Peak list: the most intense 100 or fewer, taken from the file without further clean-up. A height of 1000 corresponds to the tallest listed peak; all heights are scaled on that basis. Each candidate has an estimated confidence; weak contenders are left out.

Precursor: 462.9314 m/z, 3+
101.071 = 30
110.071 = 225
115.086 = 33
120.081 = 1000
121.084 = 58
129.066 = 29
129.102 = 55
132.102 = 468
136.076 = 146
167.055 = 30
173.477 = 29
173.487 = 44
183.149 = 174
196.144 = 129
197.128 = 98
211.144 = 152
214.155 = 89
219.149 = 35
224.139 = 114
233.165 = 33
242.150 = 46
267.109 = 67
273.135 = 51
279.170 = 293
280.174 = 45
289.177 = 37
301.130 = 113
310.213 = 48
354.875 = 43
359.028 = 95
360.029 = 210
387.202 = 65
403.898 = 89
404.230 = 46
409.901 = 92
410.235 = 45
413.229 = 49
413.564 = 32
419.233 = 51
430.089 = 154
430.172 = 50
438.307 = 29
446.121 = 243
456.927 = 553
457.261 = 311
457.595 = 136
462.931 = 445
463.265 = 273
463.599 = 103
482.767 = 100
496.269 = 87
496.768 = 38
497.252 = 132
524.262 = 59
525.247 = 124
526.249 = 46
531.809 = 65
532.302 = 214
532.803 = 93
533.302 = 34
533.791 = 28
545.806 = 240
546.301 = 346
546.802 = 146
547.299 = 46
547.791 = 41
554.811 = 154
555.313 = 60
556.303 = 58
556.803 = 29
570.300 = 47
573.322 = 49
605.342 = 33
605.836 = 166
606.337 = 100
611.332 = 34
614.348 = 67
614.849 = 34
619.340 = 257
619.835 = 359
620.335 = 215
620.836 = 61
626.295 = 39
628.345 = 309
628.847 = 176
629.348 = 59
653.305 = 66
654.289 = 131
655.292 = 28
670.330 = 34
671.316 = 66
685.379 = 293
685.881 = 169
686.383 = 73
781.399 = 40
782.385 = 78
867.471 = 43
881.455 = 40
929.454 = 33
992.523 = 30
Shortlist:
- QLYHEKPLVFL (99%)
Explained intensity: 69% | Backbone bonds with an ion: 4 of 10 | Source protein: Coiled-coil domain-containing protein 97 (CCDC97, Q96F63) | Order not shown by the fragments: Q1-L2, Y3-E5, K6-V9
Annotated peaks: 101.071 is a1; 110.071 is imm H; 120.081 is imm F; 121.084 is imm F M+1; 132.102 is y1; 136.076 is imm Y; 183.149 is internal-PL-CO; 211.144 is internal-PL; 214.155 is a2; 224.139 is b2-H2O; 242.150 is b2; 267.109 is internal-HE; 273.135 is internal-YH-CO; 279.170 is y2; 280.174 is y2 M+1; 301.130 is internal-YH; 310.213 is internal-PLV; 387.202 is b3-H2O; 430.172 is internal-YHE; 438.307 is internal-KPLV; 456.927 is prec-H2O³⁺; 457.261 is prec-H2O³⁺ M+1; 457.595 is prec-H2O³⁺ M+2; 462.931 is prec³⁺; 463.265 is prec³⁺ M+1; 463.599 is prec³⁺ M+2; 496.269 is b8-H2O²⁺; 496.768 is b8-H2O²⁺ M+1; 524.262 is b4-H2O; 525.247 is b4-NH3; 526.249 is b4-NH3 M+1; 545.806 is b9-H2O²⁺; 546.301 is b9-NH3²⁺; 546.802 is b9-NH3²⁺ M+1; 547.299 is b9-NH3²⁺ M+2; 554.811 is b9²⁺; 555.313 is b9²⁺ M+1; 573.322 is y9²⁺; 619.340 is b10-H2O²⁺; 619.835 is b10-NH3²⁺; 620.335 is b10-NH3²⁺ M+1; 620.836 is b10-NH3²⁺ M+2; 628.345 is b10²⁺; 628.847 is b10²⁺ M+1; 629.348 is b10²⁺ M+2; 653.305 is b5-H2O; 654.289 is b5-NH3; 655.292 is b5-NH3 M+1; 671.316 is b5; 781.399 is b6-H2O; 782.385 is b6-NH3; 992.523 is b8-NH3

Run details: Sample origin: Homo sapiens. Sample conditions: run type: fraction series; strain: SK-N-MC expressing HLA-A*02:01; material: cells; health: Ewing sarcoma; treatment: interferon gamma; dose: 100 IU/mL; time: 24 h; extract: HLA class I peptides (bb7.2 immunoprecipitation); fraction: 1. The analysis was done without digesting the sample with a protease. Spectra were recorded on Orbitrap Fusion using HCD fragmentation.